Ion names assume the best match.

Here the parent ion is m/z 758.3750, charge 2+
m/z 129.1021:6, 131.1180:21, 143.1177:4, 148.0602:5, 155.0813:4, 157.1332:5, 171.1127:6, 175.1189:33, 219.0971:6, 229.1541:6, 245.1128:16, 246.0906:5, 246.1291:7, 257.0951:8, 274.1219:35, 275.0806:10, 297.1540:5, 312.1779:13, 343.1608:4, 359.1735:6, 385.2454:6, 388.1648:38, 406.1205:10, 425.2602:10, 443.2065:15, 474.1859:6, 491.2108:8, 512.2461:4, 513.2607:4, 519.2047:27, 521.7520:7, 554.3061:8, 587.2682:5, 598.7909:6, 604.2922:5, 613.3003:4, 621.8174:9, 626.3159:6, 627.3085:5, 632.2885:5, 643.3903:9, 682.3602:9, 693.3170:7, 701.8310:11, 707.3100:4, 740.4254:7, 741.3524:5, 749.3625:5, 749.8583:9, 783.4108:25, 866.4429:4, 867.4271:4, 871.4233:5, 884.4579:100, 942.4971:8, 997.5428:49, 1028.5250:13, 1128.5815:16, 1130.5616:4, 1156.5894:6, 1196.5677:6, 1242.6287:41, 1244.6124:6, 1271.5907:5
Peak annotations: 175.1189 y1; 312.1779 y2; 425.2602 y3; 554.3061 y4; 682.3602 y5; 783.4108 y6; 884.4579 y7; 997.5428 y8; 1128.5815 y9; 1242.6287 y10; 621.8174 y10++; 701.8310 y11++; 274.1219 b2; 388.1648 b3; 519.2047 b4; 632.2885 b5; 866.4429 y7-H2O; 867.4271 y7-NH3; 613.3003 y10-NH3++; 693.3170 y11-NH3++; 246.1291 a2; 491.2108 a4; 604.2922 a5; 749.3625 parent-H2O++; 749.8583 parent-NH3++; 246.0906 int(NM); 275.0806 int(C[+57.0215]N); 359.1735 int(NMI); 406.1205 int(C[+57.0215]NM)
Proposed peptide: LC[+57.0215]NMITTQELHR (high)
Modifications: carbamidomethylation on C2; Elemental formula: C62H106N20O20S2; Calculated mass: 1514.7334 Da; Precursor error: +1.4 ppm; Share of listed intensity explained: 68%; Measured neutral mass: 1514.735 Da

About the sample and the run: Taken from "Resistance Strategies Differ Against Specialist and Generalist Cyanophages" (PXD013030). Sample conditions: organism: Synechococcus; treatment: cyanophage infection. Protein cleavage by trypsin. Fragmentation: HCD; instrument: Q Exactive.